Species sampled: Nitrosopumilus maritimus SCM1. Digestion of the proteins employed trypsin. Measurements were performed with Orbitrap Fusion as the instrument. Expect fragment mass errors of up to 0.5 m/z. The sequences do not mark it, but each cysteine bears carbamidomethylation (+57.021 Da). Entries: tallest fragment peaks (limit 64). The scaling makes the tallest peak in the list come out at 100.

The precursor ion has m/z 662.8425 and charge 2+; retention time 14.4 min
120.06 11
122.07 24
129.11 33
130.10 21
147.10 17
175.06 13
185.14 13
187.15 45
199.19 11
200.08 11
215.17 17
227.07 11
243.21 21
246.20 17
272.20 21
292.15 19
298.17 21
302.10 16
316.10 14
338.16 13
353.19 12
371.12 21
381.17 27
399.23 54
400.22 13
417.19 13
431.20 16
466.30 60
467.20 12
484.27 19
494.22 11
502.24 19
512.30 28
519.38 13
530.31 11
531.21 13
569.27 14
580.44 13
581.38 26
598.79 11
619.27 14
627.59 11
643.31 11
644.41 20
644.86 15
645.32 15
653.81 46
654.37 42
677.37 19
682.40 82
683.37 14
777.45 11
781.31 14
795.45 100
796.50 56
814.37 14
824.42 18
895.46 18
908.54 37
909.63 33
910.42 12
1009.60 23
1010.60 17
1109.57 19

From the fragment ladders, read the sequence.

At charge 2+, a precursor m/z of 662.8425 gives a neutral mass of 1323.670 Da.

y ions in order from the C-terminus, measured from water plus a proton (19.018):
y1 147.10: +128.08 = K/Q
y3 466.30: +319.20 = maybe R + Y; order not shown
y4 581.38: +115.08 = D
y5 682.40: +101.02 = T
y6 795.45: +113.05 = L/I
y7 908.54: +113.09 = L/I
y8 1009.60: +101.06 = T
What is left from the last y ion to MH+: 315.08 = maybe E + W; order not shown

b series, N-terminal end first, starting from the mass of a proton (1.007):
b? 187.15: +186.14 = maybe W, or A + D, or E + G, or S + V; order not shown
b? 316.10: +128.95 = E
b? 417.19: +101.09 = T
b? 530.31: +113.12 = L/I
b? 643.31: +113.00 = L/I

Putting the steps together: {186.14}ETLLTD{319.20}(K/Q). This is not a full sequence. Leu and Ile weigh the same, so both are written L.

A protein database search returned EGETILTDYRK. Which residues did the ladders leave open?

The gap of 186.14 is EG, calculated 186.064.
The gap of 319.20 is YR, calculated 319.164.
Total: 1323.667 Da calculated, 1323.670 Da from the precursor.

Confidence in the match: almost certain, 99%
Labelled peaks: y1-H2O 129.11; y1 147.10; b2 187.15; b3-H2O 298.17; b3 316.10; b4-H2O 399.23; b4-H2O isotope 400.22; b4 417.19; y3 466.30; y3 isotope 467.20; a5 502.24; b5-H2O 512.30; b5 530.31; y4 581.38; b6 643.31; p-H2O^2+ 653.81; y5 682.40; y5 isotope 683.37; y6-H2O 777.45; y6 795.45; y6 isotope 796.50; y7 908.54; y8 1009.60; y8 isotope 1010.60